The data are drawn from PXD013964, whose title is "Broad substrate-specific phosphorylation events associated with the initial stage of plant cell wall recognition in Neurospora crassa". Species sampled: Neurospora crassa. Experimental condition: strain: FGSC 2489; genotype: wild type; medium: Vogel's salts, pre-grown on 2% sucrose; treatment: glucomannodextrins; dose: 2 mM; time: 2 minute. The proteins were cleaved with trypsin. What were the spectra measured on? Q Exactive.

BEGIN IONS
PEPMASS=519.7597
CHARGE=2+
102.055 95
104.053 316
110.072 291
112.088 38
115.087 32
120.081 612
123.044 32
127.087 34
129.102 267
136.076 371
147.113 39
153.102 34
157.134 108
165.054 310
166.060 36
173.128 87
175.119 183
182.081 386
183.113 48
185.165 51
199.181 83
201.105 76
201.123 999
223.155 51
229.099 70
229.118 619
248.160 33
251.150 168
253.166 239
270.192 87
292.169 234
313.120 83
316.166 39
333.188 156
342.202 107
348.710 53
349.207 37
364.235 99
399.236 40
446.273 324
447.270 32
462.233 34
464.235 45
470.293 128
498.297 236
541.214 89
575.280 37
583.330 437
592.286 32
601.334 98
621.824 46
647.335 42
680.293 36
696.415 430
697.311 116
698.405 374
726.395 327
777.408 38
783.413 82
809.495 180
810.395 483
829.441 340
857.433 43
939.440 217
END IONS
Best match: VEIRPMMY
Posterior probability: 0.99
PTMs: none
Calculated mass: 1037.5038 Da
Error: +1.0 ppm
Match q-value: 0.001
Species: Neurospora crassa
Neutral mass: 1037.505 Da
Residues whose order the peaks leave open: P5-M6
Interpreted peaks: 102.055 imm. E | 104.053 imm. M | 112.088 imm. R-NH3 | 136.076 imm. Y | 182.081 y_1+ | 201.105 int. PM-CO | 201.123 a_2+ | 229.099 int. PM | 229.118 b_2+ | 270.192 int. IR | 313.120 y_2+ | 342.202 b_3+ | 399.236 int. EIR | 498.297 b_4+ | 541.214 y_4+ | 680.293 y_5-NH3+ | 697.311 y_5+ | 726.395 b_6+ | 810.395 y_6+ | 829.441 a_7+ | 857.433 b_7+ | 939.440 y_7+